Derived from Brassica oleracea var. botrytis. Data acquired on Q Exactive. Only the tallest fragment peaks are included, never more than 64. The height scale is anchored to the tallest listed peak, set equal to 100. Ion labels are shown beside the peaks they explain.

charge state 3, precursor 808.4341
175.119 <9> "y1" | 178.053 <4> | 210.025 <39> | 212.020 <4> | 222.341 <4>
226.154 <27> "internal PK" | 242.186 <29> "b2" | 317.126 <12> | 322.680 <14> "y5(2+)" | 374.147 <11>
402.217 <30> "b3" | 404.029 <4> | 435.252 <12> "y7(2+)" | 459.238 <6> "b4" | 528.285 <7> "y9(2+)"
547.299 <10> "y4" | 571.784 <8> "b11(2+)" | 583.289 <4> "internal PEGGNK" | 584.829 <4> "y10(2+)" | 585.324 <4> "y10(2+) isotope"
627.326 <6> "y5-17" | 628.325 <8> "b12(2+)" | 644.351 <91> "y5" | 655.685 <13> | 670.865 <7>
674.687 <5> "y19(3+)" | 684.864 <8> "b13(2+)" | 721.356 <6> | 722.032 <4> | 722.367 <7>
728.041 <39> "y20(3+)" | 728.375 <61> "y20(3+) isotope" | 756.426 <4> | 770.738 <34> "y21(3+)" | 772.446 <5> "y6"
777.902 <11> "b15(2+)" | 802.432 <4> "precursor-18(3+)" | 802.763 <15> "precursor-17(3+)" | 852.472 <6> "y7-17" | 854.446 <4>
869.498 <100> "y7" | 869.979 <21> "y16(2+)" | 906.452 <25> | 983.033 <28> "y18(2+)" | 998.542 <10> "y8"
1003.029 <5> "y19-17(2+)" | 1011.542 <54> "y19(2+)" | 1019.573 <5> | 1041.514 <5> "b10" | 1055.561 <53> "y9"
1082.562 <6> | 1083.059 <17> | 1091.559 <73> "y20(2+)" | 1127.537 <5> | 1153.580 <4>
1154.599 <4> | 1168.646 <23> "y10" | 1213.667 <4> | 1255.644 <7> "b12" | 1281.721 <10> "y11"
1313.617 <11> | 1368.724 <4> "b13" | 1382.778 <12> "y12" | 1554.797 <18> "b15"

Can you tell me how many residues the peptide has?
It contains 22 residues.

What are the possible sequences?
IKC(+57.02)GPEGGNKTLLGEPKPPQFR (0.99)